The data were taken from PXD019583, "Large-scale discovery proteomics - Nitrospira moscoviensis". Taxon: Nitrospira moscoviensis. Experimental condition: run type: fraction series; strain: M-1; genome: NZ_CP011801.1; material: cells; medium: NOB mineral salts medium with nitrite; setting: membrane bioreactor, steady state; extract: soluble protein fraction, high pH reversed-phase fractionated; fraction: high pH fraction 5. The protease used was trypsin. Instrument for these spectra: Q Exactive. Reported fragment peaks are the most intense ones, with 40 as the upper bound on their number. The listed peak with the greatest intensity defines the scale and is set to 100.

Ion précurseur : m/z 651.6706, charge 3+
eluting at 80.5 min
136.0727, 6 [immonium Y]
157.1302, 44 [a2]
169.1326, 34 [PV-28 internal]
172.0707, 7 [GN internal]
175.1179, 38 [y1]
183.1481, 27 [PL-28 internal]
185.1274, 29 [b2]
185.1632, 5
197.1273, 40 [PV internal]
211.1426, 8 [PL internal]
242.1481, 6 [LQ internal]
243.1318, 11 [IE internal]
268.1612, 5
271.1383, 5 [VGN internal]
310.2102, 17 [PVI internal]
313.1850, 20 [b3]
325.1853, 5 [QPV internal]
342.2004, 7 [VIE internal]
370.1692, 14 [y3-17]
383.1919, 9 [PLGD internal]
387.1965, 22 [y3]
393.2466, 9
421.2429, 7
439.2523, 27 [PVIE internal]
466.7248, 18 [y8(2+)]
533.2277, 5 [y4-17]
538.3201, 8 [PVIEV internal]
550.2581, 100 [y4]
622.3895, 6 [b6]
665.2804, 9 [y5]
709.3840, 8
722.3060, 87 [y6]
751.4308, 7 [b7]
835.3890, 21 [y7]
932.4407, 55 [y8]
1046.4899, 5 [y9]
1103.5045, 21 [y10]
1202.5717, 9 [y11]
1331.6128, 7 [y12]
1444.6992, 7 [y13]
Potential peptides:
1. ALQPVIEVGNPLGDYPDR, 99%
Molecular formula: C87H137N23O28
Calculated mass: 1952.0003 Da
Matched intensity: 96%
Cleavages seen: 14 of 17
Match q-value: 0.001
Termini: one end was not made by the enzyme
Order not fixed by the main ion series: A1-L2, P4-V5, P16-D17